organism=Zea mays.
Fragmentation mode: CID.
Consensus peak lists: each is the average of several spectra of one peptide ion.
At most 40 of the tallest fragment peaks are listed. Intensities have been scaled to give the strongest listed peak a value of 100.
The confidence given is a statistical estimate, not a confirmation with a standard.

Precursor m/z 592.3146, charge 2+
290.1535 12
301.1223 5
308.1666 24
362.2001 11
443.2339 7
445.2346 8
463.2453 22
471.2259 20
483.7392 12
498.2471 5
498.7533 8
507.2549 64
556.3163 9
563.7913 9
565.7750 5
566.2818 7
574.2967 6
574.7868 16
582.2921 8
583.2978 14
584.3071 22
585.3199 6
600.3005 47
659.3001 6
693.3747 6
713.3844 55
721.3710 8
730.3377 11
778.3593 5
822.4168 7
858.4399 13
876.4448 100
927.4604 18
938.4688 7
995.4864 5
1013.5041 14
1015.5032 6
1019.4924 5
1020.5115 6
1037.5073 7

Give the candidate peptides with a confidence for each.
* GLHYLHTGSAK: confident

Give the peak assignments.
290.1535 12 b3-H2O
301.1223 5 int HY
308.1666 24 b3
362.2001 11 y4
443.2339 7 a4
445.2346 8 y5-H2O
463.2453 22 y5
471.2259 20 b4
483.7392 12 b9^2+
498.2471 5 y9-H2O^2+
498.7533 8 ?
507.2549 64 y9^2+
556.3163 9 a5
563.7913 9 y10^2+
565.7750 5 ?
566.2818 7 ?
574.2967 6 ?
574.7868 16 ?
582.2921 8 y6-H2O
583.2978 14 p-H2O^2+
584.3071 22 b5
585.3199 6 b5 M+1
600.3005 47 y6
659.3001 6 ?
693.3747 6 a6
713.3844 55 y7
721.3710 8 b6
730.3377 11 ?
778.3593 5 ?
822.4168 7 b7
858.4399 13 y8-H2O
876.4448 100 y8
927.4604 18 ?
938.4688 7 ?
995.4864 5 y9-H2O
1013.5041 14 y9
1015.5032 6 ?
1019.4924 5 b10-H2O
1020.5115 6 b10-H2O M+1
1037.5073 7 b10

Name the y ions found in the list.
y4, y5, y6, y7, y8, y9 and y10.

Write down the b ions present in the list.
b3, b4, b5, b6, b7, b9 and b10.

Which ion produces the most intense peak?
For m/z 876.4448, the assignment is y8: the last 8 residues (YLHTGSAK), charge 1+.